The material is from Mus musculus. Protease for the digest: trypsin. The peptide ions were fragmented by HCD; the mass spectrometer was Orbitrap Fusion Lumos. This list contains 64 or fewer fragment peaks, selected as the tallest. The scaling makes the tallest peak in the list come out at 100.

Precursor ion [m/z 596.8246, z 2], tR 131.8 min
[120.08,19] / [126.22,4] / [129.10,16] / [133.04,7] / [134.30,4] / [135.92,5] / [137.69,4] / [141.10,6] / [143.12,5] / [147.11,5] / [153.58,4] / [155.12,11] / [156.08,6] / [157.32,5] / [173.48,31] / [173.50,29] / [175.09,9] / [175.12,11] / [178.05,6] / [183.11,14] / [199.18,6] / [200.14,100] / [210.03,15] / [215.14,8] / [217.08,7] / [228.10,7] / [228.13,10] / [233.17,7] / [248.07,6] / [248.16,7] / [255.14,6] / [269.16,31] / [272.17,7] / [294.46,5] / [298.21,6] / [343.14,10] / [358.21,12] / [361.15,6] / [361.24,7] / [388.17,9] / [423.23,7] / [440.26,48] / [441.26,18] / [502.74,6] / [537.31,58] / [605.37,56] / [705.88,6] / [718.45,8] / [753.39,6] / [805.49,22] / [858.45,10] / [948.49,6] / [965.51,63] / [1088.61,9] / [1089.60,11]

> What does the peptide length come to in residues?
A total of 10 residues.

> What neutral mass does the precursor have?
Applying (m/z − 1.00728) × 2 yields 1191.635 Da.

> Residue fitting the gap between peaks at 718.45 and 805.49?
Peak-to-peak difference 87.04; matches serine (S), residue mass 87.03.

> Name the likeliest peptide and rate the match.
NIC(cam)SLPFLTK - very high, 99%

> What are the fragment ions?
Imm-F at 120.08 | y1-H2O at 129.10 | Imm-C(cam) at 133.04 | y1 at 147.11 | a2 at 200.14 | b2 at 228.13 | y2 at 248.16 | int LPF at 358.21 | y3 at 361.24 | b3 at 388.17 | y5 at 605.37 | y6 at 718.45 | y7 at 805.49 | y8-NH3 at 948.49 | y8 at 965.51